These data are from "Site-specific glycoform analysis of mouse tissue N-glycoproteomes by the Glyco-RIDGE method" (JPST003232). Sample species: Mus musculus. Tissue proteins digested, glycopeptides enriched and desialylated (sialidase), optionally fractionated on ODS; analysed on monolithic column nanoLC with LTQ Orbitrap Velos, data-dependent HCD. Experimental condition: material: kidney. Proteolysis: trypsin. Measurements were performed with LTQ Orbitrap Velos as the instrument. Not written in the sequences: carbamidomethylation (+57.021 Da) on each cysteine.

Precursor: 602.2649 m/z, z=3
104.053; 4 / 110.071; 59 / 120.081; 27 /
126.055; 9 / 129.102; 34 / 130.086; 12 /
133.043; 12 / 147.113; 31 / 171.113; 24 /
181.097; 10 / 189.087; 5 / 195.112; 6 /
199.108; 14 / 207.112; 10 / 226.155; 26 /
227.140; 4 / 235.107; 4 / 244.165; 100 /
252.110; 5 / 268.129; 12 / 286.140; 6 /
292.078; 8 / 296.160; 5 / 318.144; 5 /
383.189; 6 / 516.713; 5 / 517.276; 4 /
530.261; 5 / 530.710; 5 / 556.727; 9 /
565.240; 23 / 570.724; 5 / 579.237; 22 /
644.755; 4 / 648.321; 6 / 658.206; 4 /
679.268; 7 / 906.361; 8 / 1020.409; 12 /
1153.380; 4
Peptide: PPTSFTCDNHMCIPK (near certain, 99%)
Modified residues: only the fixed ones
Chemical formula: C76H117N21O24S3
Mass error: -0.8 ppm
Neutral mass: 1803.773 Da
Peptide ends: one end was not made by the enzyme
Assigned peaks:
ion	m/z
imm M	104.053
imm H	110.071
imm F	120.081
y1-H2O	129.102
y1-NH3	130.086
imm C(cam)	133.043
y1	147.113
int. PT-CO	171.113
int. PT-H2O	181.097
int. TS	189.087
b2	195.112
int. PT	199.108
int. SF-CO	207.112
y2-H2O	226.155
y2-NH3	227.140
int. SF	235.107
y2	244.165
int. NH	252.110
int. PTS-H2O	268.129
int. PTS	286.140
int. MC	292.078
b3	296.160
b4	383.189
y4	517.276
b5	530.261
b10-NH3++	570.724
b10++	579.237
b11++	644.755
y5	648.321
b8	906.361
b9	1020.409